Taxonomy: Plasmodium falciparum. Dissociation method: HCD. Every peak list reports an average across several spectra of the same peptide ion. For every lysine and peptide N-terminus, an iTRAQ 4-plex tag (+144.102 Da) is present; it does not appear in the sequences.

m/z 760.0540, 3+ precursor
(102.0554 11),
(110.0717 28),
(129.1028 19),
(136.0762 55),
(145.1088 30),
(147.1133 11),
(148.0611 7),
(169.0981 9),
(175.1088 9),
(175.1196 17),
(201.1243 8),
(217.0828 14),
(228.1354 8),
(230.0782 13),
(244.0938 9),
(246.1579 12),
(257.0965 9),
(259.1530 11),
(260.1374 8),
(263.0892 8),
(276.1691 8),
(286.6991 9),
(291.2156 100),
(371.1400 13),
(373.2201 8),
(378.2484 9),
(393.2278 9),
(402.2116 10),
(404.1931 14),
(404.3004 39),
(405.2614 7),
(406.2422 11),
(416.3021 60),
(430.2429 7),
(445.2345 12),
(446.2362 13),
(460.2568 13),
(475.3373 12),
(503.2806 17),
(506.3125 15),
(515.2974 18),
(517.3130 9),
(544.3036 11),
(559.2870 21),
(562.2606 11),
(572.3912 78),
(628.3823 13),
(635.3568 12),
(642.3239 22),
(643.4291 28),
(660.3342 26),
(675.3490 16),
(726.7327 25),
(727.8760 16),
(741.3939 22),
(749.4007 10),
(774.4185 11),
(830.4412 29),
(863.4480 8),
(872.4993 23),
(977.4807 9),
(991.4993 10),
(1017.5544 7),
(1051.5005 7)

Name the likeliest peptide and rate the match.
DLGETVAM(+15.99)TGDGVNDAPALK
Conf.: 0.99

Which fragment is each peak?
102.0554 [immonium E]; 145.1088 [whole tag]; 230.0782 [internal GDG]; 260.1374 [b1]; 286.6991 [y4^2]; 291.2156 [y1]; 373.2201 [b2]; 404.3004 [y2]; 430.2429 [b3]; 475.3373 [y3]; 559.2870 [b4]; 572.3912 [y4]; 642.3239 [b5-H2O]; 643.4291 [y5]; 660.3342 [b5]; 741.3939 [b6-H2O]; 830.4412 [b7]; 872.4993 [y7]; 977.4807 [b8]

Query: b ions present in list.
b1, b2, b3, b4, b5, b7 and b8.

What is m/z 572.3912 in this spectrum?
That peak, m/z 572.3912, is y4: the last 4 residues (PALK), charge 1+.